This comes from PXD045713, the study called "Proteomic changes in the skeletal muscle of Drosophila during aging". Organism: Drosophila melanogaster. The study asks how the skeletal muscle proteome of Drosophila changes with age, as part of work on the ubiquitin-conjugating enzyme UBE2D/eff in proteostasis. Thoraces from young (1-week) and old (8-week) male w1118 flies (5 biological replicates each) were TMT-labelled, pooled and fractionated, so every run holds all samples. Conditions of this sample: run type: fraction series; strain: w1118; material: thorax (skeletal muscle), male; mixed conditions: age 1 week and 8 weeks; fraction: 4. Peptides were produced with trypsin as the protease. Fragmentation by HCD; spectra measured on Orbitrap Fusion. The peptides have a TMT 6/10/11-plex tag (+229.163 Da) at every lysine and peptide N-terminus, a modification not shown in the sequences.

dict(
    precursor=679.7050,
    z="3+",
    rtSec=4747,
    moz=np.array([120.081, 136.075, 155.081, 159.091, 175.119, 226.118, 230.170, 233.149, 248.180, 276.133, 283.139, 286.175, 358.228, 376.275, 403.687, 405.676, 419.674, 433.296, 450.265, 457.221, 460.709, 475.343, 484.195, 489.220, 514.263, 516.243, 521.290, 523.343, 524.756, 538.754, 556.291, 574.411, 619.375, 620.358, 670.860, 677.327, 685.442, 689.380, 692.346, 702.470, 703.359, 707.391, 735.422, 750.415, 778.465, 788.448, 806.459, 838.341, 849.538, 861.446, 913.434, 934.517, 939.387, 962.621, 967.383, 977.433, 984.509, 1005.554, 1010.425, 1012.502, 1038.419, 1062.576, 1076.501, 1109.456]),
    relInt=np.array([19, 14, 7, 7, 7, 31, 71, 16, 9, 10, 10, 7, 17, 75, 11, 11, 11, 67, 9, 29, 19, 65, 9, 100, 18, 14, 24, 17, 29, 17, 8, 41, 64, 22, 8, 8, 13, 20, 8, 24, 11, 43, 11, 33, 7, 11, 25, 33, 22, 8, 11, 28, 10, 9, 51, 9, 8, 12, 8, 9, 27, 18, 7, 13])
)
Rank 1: QYVSVQAGPQMWGK
Probability: 99%
Elemental formula: C87[13C]8H147N21[15N]2O24S; Theoretical neutral mass: 2036.0919 Da; Precursor mass error: +0.6 ppm; Explained intensity: 44%; Cleavages seen: 12 of 13; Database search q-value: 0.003; From protein: Hemolectin (Hml, Q9U5D0); Protein positions: 601-614; Taxon: Drosophila melanogaster; Neutral mass: 2036.093 Da; Residues whose order the peaks leave open: P9-Q10
Fragment annotation: {"imm. Y": 136.075, "imm. W": 159.091, "int(AGP)": 226.118, "intact tag": 230.170, "int(GPQ)": 283.139, "int(VSV)": 286.175, "b1": 358.228, "y1": 376.275, "y2": 433.296, "b2": 521.290, "y3": 619.375, "b3": 620.358, "b4-18": 689.380, "b4": 707.391, "y4": 750.415, "a5": 778.465, "b5-18": 788.448, "b5": 806.459, "y5-17": 861.446, "b6": 934.517, "b7": 1005.554, "b8": 1062.576}
Likely also present: M(ox)HYENGVLFQVVK [z=3] - y2 475.343, b2 514.263, y3 574.411, b3 677.327, y4 702.470, y5 849.538, y6 962.621, b6 977.433, b7 1076.501